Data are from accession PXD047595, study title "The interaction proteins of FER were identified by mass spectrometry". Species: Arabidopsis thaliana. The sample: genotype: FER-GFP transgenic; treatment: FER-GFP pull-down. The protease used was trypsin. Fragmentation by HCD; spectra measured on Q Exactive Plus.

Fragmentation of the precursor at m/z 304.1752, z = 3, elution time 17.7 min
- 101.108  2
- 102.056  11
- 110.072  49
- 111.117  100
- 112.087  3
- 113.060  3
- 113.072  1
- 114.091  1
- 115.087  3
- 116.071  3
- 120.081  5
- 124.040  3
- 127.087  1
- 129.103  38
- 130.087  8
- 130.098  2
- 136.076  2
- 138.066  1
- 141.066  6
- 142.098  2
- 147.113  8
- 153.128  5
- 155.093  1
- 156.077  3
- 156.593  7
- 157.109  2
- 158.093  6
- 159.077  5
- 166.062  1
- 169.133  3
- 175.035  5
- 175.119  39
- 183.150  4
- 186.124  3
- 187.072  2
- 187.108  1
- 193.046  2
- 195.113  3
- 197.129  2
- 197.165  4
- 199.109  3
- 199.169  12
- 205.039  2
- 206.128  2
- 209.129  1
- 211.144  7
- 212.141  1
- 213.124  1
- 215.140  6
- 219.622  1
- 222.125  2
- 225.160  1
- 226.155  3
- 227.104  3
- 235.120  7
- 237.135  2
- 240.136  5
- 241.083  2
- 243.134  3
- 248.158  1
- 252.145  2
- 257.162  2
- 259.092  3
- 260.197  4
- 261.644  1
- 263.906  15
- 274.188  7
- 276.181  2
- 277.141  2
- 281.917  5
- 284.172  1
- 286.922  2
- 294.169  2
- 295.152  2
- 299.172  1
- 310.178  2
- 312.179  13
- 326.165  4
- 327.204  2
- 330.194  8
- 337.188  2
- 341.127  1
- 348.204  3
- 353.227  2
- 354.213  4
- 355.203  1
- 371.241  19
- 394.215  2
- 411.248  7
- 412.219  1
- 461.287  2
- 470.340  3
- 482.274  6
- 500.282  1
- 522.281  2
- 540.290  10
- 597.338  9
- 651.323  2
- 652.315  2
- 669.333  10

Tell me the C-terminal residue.
That is arginine (R).

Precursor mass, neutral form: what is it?
M = (m/z − 1.00728) × 3 = 909.504 Da.

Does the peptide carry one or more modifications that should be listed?
Negative.

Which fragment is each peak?
* 101.108 = a1+
* 102.056 = imm E
* 110.072 = imm H
* 112.087 = imm R-NH3
* 156.593 = y2++
* 157.109 = y1-H2O+
* 158.093 = y1-NH3+
* 175.119 = y1+
* 206.128 = y3++
* 225.160 = b2-NH3+
* 261.644 = y4-H2O++
* 294.169 = y2-H2O+
* 295.152 = y2-NH3+
* 312.179 = y2+
* 326.165 = y5-H2O++
* 411.248 = y3+
* 522.281 = y4-H2O+
* 540.290 = y4+
* 651.323 = y5-H2O+
* 669.333 = y5+

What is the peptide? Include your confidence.
#1 KIEEVHR [high]

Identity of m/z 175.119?
It is y1+ at m/z 175.119: the last residue (R), charge 1+.